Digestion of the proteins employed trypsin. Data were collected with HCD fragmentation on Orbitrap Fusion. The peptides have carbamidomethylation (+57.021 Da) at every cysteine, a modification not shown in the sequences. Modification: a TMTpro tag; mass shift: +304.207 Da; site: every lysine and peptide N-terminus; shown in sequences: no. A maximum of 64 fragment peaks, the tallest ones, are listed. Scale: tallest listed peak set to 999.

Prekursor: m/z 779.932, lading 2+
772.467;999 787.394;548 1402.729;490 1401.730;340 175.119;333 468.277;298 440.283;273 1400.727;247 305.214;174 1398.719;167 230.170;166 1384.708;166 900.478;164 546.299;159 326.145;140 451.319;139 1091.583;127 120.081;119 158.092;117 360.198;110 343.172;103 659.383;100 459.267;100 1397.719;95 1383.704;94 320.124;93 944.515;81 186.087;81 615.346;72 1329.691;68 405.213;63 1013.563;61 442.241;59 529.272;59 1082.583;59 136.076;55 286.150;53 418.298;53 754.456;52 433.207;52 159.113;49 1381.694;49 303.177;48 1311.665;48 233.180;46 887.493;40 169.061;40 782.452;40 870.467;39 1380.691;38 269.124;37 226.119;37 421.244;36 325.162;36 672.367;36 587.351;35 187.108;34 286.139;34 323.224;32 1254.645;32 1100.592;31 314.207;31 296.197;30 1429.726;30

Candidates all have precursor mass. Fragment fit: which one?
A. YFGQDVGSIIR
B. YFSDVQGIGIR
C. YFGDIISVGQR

Answer: C
Matched b and y fragment ions: 8 for A, 6 for B and 17 for C.

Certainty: 99%
Peak labels: 120.081: imm. F | 136.076: imm. Y | 158.092: y1-17 | 159.113: internal SV-28 | 175.119: y1 | 186.087: internal GQ | 187.108: internal SV | 286.139: internal GDI | 286.150: y2-17 | 296.197: internal IIS-18 | 303.177: y2 | 305.214: intact tag | 314.207: internal IIS | 320.124: internal FGD | 343.172: y3-17 | 360.198: y3 | 433.207: internal FGDI | 440.283: a1 | 442.241: y4-17 | 459.267: y4 | 468.277: b1 | 529.272: y5-17 | 546.299: y5 | 587.351: a2 | 615.346: b2 | 659.383: y6 | 672.367: b3 | 754.456: y7-18 | 772.467: y7 | 787.394: b4 | 870.467: y8-17 | 887.493: y8 | 900.478: b5 | 944.515: y9 | 1013.563: b6 | 1082.583: b7-18 | 1091.583: y10 | 1100.592: b7